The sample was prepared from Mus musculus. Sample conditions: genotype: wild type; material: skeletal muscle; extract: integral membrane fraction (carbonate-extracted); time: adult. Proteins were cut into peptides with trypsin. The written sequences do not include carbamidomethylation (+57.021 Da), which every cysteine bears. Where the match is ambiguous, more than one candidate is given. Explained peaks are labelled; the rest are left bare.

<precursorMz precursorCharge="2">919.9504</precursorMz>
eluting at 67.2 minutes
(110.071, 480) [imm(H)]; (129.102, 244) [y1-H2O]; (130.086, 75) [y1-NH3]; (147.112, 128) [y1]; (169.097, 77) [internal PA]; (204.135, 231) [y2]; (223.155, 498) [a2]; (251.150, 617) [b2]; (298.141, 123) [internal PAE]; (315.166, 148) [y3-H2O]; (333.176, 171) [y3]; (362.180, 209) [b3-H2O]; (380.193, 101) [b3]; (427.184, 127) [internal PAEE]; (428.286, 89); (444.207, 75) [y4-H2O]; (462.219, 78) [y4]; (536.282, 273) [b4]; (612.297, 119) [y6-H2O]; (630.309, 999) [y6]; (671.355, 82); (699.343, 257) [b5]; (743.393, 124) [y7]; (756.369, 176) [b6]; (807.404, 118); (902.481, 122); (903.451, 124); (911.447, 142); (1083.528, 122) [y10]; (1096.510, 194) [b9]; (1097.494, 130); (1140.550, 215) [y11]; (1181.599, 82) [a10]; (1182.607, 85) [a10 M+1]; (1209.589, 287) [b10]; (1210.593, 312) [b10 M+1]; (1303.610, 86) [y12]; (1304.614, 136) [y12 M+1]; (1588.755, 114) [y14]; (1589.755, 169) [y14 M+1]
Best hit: HLEK(fo)YGPNELPAEEGK [90%]
Modified residues: formylation on K4
Error: +0.9 ppm
Source protein: Sarcoplasmic/endoplasmic reticulum calcium ATPase 1 (Atp2a1, Q8R429)
Species: Mus musculus
Observed mass: 1837.886 Da
Residues whose order the peaks leave open: H1-L2, P7-E9, P11-A12